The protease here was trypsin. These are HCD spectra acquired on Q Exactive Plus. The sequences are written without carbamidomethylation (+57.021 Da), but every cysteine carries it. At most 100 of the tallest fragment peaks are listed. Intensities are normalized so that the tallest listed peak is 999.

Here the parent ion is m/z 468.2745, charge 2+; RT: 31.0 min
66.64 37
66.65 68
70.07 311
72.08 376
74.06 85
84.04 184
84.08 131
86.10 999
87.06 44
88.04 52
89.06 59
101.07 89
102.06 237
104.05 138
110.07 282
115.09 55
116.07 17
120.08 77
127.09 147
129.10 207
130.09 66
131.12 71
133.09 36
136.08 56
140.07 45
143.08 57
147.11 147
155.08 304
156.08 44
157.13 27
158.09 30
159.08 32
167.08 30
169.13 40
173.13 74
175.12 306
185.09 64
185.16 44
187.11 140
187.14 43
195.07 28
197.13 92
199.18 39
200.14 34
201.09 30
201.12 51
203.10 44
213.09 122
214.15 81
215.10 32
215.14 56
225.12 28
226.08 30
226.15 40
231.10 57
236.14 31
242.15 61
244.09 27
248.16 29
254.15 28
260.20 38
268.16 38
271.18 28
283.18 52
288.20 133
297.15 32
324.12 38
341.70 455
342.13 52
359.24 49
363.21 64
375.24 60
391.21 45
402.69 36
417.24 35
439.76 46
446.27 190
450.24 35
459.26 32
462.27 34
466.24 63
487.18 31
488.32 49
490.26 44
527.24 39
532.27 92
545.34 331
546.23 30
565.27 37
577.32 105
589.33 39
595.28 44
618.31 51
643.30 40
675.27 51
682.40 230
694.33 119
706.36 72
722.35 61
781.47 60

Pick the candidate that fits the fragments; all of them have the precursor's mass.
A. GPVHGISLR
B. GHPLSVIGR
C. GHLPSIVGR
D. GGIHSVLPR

GPVHGISLR, candidate A. Matched b and y fragment ions: 12 for A, 2 for B, 2 for C and 2 for D.

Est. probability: 99%
Assigned peaks:
70.07,immonium P
72.08,immonium V
86.10,immonium L/I
110.07,immonium H
127.09,a2
155.08,b2
158.09,y1-17
169.13,int(PV-28)
173.13,int(IS-28)
175.12,y1
197.13,int(PV)
201.12,int(IS)
226.15,a3
236.14,b3-18
254.15,b3
271.18,y2-17
288.20,y2
341.70,y6^2
363.21,a4
375.24,y3
391.21,b4
439.76,y8^2
488.32,y4
545.34,y5
682.40,y6
781.47,y7